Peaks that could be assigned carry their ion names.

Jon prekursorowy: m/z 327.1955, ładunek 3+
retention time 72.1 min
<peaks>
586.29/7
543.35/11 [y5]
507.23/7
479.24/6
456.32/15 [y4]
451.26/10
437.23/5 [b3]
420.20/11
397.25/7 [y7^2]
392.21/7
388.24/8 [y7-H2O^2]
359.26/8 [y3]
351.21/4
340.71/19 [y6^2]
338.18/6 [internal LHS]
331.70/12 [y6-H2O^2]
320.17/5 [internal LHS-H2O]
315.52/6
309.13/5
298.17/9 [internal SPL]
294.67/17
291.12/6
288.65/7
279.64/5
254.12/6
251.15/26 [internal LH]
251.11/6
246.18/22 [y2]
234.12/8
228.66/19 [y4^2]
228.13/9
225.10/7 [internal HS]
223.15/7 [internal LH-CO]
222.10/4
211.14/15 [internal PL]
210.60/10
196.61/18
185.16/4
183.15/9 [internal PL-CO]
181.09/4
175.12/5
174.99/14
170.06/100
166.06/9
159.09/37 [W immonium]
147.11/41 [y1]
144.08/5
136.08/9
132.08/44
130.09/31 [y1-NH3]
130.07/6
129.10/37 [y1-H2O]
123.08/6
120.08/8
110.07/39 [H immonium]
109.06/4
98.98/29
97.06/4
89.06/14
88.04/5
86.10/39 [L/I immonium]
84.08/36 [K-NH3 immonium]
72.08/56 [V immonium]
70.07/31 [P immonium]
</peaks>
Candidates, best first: {"WLHSPLVK": "99%"}
Modifications: none | Calculated mass: 978.5651 Da | From protein: Guanine nucleotide-binding protein-like 3-like protein (Gnl3l, Q6PGG6) | Protein positions: 456-463 | Organism: Mus musculus | Observed mass: 978.565 Da | Residues whose order the peaks leave open: none

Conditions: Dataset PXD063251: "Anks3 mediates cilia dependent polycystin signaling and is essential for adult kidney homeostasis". The sample was prepared from Mus musculus. The study asks how Anks3 mediates cilia-dependent polycystin signaling in the kidney. Anks3 was immunoprecipitated from primary kidney cell cultures of an inducible Pkd1 conditional mouse line, with (Pkd1 knockout) or without (wild type) in vitro doxycycline induction, three mice each. The Anks3 interactors and phosphorylation changes were compared by label-free proteomics. Proteins were cut into peptides with trypsin. Data were collected on Q Exactive Plus.